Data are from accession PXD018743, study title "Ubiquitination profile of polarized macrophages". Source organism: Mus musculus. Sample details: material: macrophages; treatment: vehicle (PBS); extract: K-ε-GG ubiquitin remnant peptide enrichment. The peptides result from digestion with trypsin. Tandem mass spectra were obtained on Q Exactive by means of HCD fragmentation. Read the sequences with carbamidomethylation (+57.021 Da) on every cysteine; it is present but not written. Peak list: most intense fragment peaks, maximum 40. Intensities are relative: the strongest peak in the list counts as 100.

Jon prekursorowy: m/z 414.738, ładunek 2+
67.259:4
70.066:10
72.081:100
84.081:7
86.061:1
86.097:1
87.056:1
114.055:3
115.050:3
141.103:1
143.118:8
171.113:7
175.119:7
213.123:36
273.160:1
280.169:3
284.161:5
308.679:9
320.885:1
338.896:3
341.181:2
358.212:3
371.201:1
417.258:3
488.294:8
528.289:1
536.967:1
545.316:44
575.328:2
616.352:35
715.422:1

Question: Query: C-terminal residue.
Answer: The residue is arginine (R).

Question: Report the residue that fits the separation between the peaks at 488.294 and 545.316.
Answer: Delta = 57.022; match: glycine (G) (residue mass 57.021).

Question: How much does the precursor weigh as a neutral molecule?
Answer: 827.461 Da, the result of (m/z minus 1.00728) times 2.

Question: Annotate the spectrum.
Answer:
ion	m/z
y1 +R	175.12
y2 +K[+114.0429]	417.26
y3 +A	488.29
y4 +G	545.32
y4++	273.16
y5 +A	616.35
y5++	308.68
y6 +V	715.42
y6++	358.21
b1 +[+42.0106]-A	114.06
b2 +V	213.12
b3 +A	284.16
b4 +G	341.18
y4-NH3	528.29
a1	86.06
internal-VA-CO	143.12
internal-VA	171.11
internal-GAK[+114.0429]	371.20
immonium V	72.08

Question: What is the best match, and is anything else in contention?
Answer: [+42.0106]-AVAGAK[+114.0429]R [0.99]

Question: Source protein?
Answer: Large neutral amino acids transporter small subunit 1 (Slc7a5, Q9Z127), residues 2 to 8.

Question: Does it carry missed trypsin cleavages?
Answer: Count: 0.